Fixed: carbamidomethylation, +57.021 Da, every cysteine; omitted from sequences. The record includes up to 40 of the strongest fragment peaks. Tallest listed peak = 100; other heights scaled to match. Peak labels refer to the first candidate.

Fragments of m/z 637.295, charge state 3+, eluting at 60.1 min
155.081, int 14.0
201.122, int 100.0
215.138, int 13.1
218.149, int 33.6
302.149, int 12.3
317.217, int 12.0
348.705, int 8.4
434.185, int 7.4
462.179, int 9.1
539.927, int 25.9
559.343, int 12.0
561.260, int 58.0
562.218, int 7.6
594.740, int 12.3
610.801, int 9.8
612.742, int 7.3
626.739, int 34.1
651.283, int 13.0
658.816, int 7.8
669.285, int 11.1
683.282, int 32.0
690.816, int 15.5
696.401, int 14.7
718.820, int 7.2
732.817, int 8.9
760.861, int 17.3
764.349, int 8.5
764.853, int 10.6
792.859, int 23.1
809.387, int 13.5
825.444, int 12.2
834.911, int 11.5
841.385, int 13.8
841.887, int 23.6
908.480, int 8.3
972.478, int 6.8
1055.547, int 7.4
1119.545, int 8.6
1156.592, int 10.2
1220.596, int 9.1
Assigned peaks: y2 (218.149); y3 (317.217); y5 (559.343); y6 (696.401); y6(2+) (348.705); y7 (825.444); y8 (972.478); y9 (1119.545); y10 (1220.596); y10(2+) (610.801); y11(2+) (690.816); y12(2+) (764.349); y13(2+) (792.859); y14(2+) (841.385); y14(3+) (561.260); y8-64 (908.480); y9-64 (1055.547); y10-64 (1156.592); y11-64(2+) (658.816); y13-64(2+) (760.861); y14-64(2+) (809.387); a2 (201.122); internal-PG (155.081); internal-PGF (302.149); internal-PGFC (462.179); y12(2+) iso1 (764.853); y14(2+) iso1 (841.887)
Possible sequences:
* DIPGFCTFM[Oxidation]EHELVAK | 99%
Molecular formula: C85H128N20O26S2
Monoisotopic mass: 1908.8750 Da
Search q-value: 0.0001
Precursor neutral mass: 1908.863 Da
Residues the ladder does not order: D1-I2, E12-L13, A15-K16

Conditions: Cleaved with trypsin. Recorded with HCD fragmentation (instrument: Orbitrap Fusion Lumos).